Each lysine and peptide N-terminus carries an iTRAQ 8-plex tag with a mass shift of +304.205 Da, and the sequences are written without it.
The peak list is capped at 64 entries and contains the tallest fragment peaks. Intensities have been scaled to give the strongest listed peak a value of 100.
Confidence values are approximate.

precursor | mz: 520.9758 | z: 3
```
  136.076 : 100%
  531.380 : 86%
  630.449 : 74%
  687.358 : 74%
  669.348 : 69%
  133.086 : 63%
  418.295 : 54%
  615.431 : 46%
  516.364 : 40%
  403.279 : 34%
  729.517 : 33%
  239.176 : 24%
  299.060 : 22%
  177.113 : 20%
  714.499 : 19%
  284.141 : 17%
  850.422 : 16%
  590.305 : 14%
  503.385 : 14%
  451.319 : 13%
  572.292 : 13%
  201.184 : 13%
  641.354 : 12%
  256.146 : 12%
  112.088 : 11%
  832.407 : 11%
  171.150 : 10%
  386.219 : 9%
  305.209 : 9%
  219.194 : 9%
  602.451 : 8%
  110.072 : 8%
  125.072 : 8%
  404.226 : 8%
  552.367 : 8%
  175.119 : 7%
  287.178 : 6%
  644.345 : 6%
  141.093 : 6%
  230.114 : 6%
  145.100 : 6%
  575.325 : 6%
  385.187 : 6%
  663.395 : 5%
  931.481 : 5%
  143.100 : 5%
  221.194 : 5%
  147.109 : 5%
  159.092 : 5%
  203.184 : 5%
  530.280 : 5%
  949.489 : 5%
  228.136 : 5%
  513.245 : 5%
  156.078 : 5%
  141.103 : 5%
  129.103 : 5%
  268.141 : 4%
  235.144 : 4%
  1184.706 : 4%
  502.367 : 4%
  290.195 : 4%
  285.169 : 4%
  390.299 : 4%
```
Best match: unknown

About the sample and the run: organism=Homo sapiens. Conditions of this sample: material: wound scraping; clinical group: neuropathic diabetic foot ulcer. The digestion used trypsin. Measured on Q Exactive. Peaks come from MaxQuant's processed lists, in which most multiply charged fragments are given as 1+.